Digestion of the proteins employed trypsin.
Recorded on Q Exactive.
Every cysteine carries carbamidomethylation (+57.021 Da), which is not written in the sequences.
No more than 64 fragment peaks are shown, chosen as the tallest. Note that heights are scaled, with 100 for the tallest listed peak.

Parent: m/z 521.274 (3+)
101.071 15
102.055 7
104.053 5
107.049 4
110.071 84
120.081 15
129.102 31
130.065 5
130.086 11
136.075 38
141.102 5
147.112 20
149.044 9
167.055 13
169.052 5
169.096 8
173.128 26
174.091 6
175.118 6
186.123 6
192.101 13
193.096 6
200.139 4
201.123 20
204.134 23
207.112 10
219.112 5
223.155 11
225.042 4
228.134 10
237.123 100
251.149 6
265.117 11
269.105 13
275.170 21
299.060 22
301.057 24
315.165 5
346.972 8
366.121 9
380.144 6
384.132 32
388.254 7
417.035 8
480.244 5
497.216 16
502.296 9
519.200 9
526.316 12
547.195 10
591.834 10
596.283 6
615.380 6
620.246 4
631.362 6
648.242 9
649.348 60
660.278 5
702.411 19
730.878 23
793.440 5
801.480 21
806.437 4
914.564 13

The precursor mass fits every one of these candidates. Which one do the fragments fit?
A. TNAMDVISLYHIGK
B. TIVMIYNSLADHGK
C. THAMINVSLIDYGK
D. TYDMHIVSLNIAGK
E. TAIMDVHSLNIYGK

D, peptide TYDMHIVSLNIAGK.

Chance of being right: 0.99
Matched peaks:
- 104.053: imm M
- 110.071: imm H
- 129.102: y1-H2O
- 130.086: y1-NH3
- 136.075: imm Y
- 147.112: y1
- 173.128: internal-SL-CO
- 186.123: y2-H2O
- 200.139: internal-LN-CO
- 201.123: internal-SL
- 204.134: y2
- 223.155: internal-HI-CO
- 228.134: internal-LN
- 237.123: a2
- 251.149: internal-HI
- 265.117: b2
- 269.105: internal-MH
- 275.170: y3
- 315.165: internal-SLN
- 380.144: b3
- 384.132: internal-DMH
- 388.254: y4
- 497.216: internal-DMHI
- 502.296: y5
- 526.316: y10^2
- 547.195: internal-YDMH
- 591.834: y11^2
- 615.380: y6
- 620.246: a5
- 648.242: b5
- 649.348: y12^2
- 702.411: y7
- 730.878: y13^2
- 801.480: y8
- 914.564: y9